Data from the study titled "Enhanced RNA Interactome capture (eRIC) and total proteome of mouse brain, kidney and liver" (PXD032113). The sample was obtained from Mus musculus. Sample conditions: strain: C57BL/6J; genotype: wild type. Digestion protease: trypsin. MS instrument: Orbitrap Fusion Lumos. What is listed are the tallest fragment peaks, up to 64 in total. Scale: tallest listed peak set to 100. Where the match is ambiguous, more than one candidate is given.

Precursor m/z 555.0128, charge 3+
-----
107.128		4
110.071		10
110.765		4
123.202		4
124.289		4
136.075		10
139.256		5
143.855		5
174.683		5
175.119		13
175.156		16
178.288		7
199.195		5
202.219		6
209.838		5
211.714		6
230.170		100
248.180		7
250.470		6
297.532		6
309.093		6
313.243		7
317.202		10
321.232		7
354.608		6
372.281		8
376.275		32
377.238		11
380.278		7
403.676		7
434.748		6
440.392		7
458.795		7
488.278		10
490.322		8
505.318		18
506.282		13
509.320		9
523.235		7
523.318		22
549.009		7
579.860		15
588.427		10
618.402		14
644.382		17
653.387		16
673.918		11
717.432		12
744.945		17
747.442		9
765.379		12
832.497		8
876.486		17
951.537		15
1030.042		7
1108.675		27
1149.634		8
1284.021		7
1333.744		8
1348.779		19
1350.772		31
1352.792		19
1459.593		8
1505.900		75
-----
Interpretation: (tmt)-SLK(tmt)EELEK(tmt)
Confidence in the match: more likely than not, 65%
Alternatives: (tmt)-SLK(tmt)EEIEK(tmt), less likely, 30%
Mass alone cannot separate the I and L versions.
Observed mass: 1662.017 Da
Matched peaks, taking the likeliest candidate: 230.170 is whole tag; 317.202 is b1+; 376.275 is y1+; 458.795 is b4++; 505.318 is y2+; 523.318 is b5++; 549.009 is p-H2O+++; 579.860 is b6++; 618.402 is y3+; 644.382 is b7++; 673.918 is y7++; 747.442 is y4+; 876.486 is y5+